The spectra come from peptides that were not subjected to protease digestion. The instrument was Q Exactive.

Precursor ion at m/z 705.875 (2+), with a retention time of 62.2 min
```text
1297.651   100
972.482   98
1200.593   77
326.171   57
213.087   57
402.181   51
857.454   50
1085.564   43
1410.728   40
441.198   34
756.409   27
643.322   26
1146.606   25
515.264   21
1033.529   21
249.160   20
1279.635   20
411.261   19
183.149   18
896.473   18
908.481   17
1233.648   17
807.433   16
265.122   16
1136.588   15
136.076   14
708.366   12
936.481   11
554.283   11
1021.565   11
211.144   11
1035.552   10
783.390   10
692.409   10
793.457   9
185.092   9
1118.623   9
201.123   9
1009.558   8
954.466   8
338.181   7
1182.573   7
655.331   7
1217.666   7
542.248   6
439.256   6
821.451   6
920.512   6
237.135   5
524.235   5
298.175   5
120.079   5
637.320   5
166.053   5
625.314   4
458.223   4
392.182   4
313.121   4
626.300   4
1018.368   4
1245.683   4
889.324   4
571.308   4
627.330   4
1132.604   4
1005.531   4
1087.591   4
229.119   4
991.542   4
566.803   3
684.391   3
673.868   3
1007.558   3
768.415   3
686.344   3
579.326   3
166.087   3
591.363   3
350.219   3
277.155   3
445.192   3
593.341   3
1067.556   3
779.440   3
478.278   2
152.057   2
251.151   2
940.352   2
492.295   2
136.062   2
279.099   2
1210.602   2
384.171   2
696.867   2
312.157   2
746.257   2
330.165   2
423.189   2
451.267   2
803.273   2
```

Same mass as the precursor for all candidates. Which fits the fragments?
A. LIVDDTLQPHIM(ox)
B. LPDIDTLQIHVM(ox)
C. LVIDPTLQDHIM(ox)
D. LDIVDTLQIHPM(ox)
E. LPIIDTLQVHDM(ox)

Answer: B
The b and y ion matches total 5 for A, 21 for B, 5 for C, 4 for D and 5 for E.

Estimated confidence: firm, 99%
Annotated peaks: 166.053 [y1], 183.149 [a2], 185.092 [int. PD-CO], 201.123 [y2-CH4SO], 211.144 [b2], 213.087 [int. PD], 229.119 [int. DI], 237.135 [int. HV], 251.151 [int. IH], 265.122 [y2], 298.175 [a3], 312.157 [int. IDT-H2O], 326.171 [b3], 330.165 [int. IDT], 338.181 [y3-CH4SO], 350.219 [int. IHV], 384.171 [y3-H2O], 402.181 [y3], 411.261 [a4], 439.256 [b4], 441.198 [int. PDID], 445.192 [int. DIDT], 451.267 [y4-CH4SO], 458.223 [int. DTLQ], 478.278 [int. QIHV], 492.295 [int. LQIH], 515.264 [y4], 542.248 [int. PDIDT], 554.283 [b5], 579.326 [y5-CH4SO], 626.300 [y5-NH3], 627.330 [a6], 637.320 [b6-H2O], 643.322 [y5], 655.331 [b6], 673.868 [parent-CH4SO 2+], 692.409 [y6-CH4SO], 696.867 [parent-H2O 2+], 756.409 [y6], 768.415 [b7], 793.457 [y7-CH4SO], 857.454 [y7], 896.473 [b8], 908.481 [y8-CH4SO], 954.466 [y8-H2O], 972.482 [y8], 991.542 [b9-H2O], 1009.558 [b9], 1021.565 [y9-CH4SO], 1067.556 [y9-H2O], 1085.564 [y9], 1118.623 [a10], 1136.588 [y10-CH4SO], 1146.606 [b10], 1182.573 [y10-H2O], 1200.593 [y10], 1233.648 [y11-CH4SO], 1245.683 [b11], 1279.635 [y11-H2O], 1297.651 [y11], 1410.728 [parent]